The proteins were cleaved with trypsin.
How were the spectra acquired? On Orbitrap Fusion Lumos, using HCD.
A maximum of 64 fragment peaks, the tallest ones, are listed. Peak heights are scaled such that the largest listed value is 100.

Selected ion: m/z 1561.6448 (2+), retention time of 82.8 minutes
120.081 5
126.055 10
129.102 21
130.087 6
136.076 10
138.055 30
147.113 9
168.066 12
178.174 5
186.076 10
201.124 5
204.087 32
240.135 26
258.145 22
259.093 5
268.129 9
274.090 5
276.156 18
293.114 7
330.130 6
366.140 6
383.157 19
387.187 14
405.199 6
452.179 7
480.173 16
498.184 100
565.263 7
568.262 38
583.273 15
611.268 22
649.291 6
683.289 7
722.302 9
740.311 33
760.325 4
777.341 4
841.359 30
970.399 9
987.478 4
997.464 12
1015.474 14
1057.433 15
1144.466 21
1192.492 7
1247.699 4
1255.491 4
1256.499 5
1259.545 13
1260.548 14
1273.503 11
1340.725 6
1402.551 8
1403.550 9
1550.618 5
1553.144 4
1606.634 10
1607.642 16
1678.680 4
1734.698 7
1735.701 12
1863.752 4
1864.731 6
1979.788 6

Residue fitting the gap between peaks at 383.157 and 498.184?
Gap: 115.027 | Match: aspartate (D) | Residue mass: 115.027

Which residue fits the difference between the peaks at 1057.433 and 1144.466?
The step is 87.033; serine (S) has residue mass 87.032 and matches it.

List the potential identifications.
(-17.03)-QGVDDIEKFEDEGAGFEESSETGDYEEK
Probability: 99%

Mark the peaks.
147.113 y1 | 276.156 y2 | 405.199 y3 | 568.262 y4 | 683.289 y5 | 841.359 y7 | 970.399 y8 | 1057.433 y9 | 1144.466 y10 | 1273.503 y11 | 1402.551 y12 | 1606.634 y14 | 1734.698 y16 | 1863.752 y17 | 268.129 b3 | 383.157 b4 | 498.184 b5 | 611.268 b6 | 740.311 b7 | 1015.474 b9 | 1259.545 b11 | 129.102 y1-H2O | 130.087 y1-NH3 | 258.145 y2-H2O | 387.187 y3-H2O | 1255.491 y11-H2O | 480.173 b5-H2O | 722.302 b7-H2O | 997.464 b9-H2O | 240.135 a3 | 583.273 a6 | 987.478 a9 | 1553.144 precursor-NH3++ | 259.093 internal-EE | 293.114 internal-YE | 330.130 internal-VDD | 120.081 imm. F | 136.076 imm. Y | 1256.499 y11-H2O isotope | 1260.548 b11 isotope | 1403.550 y12 isotope | 1607.642 y14 isotope | 1735.701 y16 isotope